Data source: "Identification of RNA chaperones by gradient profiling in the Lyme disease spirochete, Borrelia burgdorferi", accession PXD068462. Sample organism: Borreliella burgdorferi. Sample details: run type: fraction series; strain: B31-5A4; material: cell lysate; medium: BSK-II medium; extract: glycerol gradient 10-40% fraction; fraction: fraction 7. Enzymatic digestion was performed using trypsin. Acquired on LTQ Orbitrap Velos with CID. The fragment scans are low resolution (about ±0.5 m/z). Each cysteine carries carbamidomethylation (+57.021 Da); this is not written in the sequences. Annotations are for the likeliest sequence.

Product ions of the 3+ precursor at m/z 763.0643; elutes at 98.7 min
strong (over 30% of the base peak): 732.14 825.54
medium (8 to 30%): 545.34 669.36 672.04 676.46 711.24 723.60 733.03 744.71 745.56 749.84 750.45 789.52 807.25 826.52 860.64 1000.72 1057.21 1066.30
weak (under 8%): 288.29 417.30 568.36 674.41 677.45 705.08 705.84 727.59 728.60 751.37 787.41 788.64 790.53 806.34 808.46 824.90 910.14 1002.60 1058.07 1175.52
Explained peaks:
288.29	y2 +LR
417.30	y3 +E
545.34	y4 +Q
676.46	y5 +M
789.52	y6 +L
1002.60	y8 +NV
732.14	y12^2+
788.64	y13^2+ +I
860.64	y15^2+ +SG
910.14	y16^2+ +V
1066.30	y19^2+ +PTN
568.36	b6
825.54	b9 +SGI
749.84	b15^2+
1000.72	b19^2+
674.41	y11-18^2+
1057.21	b20^2+ or y19-18^2+
677.45	y5 13C
790.53	y6 13C
826.52	b9 13C
What it could be:
1. GVPTNVSGIPESFNVLMQELR (very strong)
Elemental formula: C100H163N27O32S
Theoretical neutral mass: 2286.1678 Da
Bonds covered: 11 of 20
Protein match: DNA-directed RNA polymerase subunit beta (rpoB, Q59191)
Measured neutral mass: 2286.171 Da